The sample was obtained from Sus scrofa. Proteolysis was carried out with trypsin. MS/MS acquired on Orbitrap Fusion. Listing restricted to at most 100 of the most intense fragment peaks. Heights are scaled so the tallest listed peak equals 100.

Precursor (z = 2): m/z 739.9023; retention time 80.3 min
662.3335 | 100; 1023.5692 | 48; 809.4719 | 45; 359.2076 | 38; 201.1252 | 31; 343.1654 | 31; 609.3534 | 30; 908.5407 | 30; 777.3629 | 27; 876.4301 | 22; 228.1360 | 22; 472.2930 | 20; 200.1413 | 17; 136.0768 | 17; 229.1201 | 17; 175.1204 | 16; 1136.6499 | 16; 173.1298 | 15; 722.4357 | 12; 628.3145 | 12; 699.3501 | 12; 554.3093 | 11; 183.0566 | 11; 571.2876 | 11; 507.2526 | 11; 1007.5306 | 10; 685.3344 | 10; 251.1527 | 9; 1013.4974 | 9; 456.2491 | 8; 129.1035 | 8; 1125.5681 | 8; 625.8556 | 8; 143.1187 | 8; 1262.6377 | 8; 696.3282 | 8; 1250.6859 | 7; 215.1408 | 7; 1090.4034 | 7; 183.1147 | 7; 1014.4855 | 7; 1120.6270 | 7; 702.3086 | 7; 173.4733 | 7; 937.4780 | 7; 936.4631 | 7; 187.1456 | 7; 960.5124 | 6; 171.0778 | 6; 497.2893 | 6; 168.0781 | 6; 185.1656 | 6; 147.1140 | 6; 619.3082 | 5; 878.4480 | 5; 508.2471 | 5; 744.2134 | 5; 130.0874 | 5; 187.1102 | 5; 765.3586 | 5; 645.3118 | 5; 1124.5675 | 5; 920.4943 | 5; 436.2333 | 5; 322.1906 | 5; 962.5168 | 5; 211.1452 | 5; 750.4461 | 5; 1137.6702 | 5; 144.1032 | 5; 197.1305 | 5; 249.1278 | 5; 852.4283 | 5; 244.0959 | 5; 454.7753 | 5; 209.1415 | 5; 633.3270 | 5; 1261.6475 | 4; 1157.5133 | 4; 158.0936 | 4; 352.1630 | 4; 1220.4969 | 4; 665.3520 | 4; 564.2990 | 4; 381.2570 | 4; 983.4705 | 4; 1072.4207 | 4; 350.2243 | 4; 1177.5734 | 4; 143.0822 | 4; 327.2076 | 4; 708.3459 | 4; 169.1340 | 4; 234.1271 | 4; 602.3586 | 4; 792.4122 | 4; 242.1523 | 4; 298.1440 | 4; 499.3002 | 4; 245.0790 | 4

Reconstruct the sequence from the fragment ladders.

The neutral mass of the precursor (m/z 739.9023, 2+) is 1477.790 Da.

The y series goes from the C-terminus, and its starting value is water plus a proton (19.018):
y1 175.1204: +156.1026 = R
y3 359.2076: +184.0872 = perhaps P + S (order unknown)
y4 472.2930: +113.0854 = L/I
y5 609.3534: +137.0604 = H
y6 722.4357: +113.0823 = L/I
y7 809.4719: +87.0362 = S
y8 908.5407: +99.0688 = V
y9 1023.5692: +115.0285 = D
y10 1136.6499: +113.0807 = L/I
y11 1250.6859: +114.0360 = N
Difference between MH+ and the last y ion: 228.11 = perhaps D + L/I, or E + V, or M + P (order unknown)

Here is the b series, read from the N-terminus and starting from a proton (1.007):
b2 229.1201: +228.1128 = perhaps D + L/I, or E + V, or M + P (order unknown)
b3 343.1654: +114.0453 = N
b4 456.2491: +113.0837 = L/I
b5 571.2876: +115.0385 = D
b(n) 1007.5306: +436.2430 = a gap of unknown composition
b(n) 1120.6270: +113.0964 = L/I
From the last b ion to the whole peptide (MH+, less water): 340.16 = a gap of unknown composition

These singly charged ions give only part of the sequence: {228.1128}NLDVSLHL{184.0872}R. Mass does not tell L from I, so L stands for either.

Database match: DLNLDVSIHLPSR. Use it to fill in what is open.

228.1128: DL, 228.111 by calculation
184.0872: PS, 184.085 by calculation
Peptide mass: 1477.789 Da (calculated).

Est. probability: 99%
Annotated peaks: 1023.57 y9, 809.47 y7, 359.21 y3, 201.13 a2, 343.17 b3, 609.35 y5, 908.54 y8, 472.29 y4, 229.12 b2, 175.12 y1, 1136.65 y10, 722.44 y6, 571.29 b5, 1007.53 b9, 456.25 b4, 625.86 y11^2, 1250.69 y11, 1120.63 b10, 454.78 y8^2, 158.09 y1-NH3